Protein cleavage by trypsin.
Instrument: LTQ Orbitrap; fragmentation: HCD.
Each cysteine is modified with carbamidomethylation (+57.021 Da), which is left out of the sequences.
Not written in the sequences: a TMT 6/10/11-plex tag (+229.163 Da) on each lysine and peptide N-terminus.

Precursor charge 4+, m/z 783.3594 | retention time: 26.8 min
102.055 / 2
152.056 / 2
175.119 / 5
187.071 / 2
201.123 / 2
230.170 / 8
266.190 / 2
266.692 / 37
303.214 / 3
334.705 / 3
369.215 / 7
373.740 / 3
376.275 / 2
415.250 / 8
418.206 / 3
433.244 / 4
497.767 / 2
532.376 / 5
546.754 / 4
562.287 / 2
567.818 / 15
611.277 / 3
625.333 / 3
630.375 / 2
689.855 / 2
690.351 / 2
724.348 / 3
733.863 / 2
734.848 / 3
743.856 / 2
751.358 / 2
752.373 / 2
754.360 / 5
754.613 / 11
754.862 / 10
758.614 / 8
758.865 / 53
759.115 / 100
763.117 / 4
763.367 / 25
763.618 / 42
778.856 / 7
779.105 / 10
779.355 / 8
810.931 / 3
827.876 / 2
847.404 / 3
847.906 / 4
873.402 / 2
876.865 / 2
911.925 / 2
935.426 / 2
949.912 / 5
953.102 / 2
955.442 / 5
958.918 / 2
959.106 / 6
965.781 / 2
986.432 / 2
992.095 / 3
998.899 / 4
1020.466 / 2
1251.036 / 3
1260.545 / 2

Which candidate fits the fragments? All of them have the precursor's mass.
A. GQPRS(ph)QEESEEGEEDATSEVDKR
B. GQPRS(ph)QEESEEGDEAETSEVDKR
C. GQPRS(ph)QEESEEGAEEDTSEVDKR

Candidate A. Count the b and y ions that match: 17 for A, 12 for B and 12 for C.

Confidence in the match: firm
Assigned peaks:
759.115: p-H3PO4^4+ iso1
758.865: p-H3PO4^4+
266.692: y2^2+
567.818: y8^2+
779.105: p-NH3^4+
779.355: p-NH3^4+ iso1
230.170: tag ion
415.250: b2
778.856: p-H2O^4+
369.215: b5-H3PO4^2+
955.442: y15^2+
175.119: y1
949.912: b15-H3PO4^2+
532.376: y2
847.906: y13^2+ iso1
433.244: b6-H3PO4^2+
546.754: b7^2+
998.899: b15^2+
734.848: b11-H3PO4^2+
418.206: b5^2+
625.333: y9^2+
847.404: y13^2+
1251.036: b21-H3PO4^2+
373.740: y4^2+
611.277: b8^2+
334.705: b4^2+
102.055: imm. E
562.287: b8-H3PO4^2+
827.876: b13-H3PO4^2+
630.375: y3-NH3
187.071: int. EG
690.351: y10^2+ iso1
911.925: y14^2+
689.855: y10^2+
876.865: b13^2+
497.767: b7-H3PO4^2+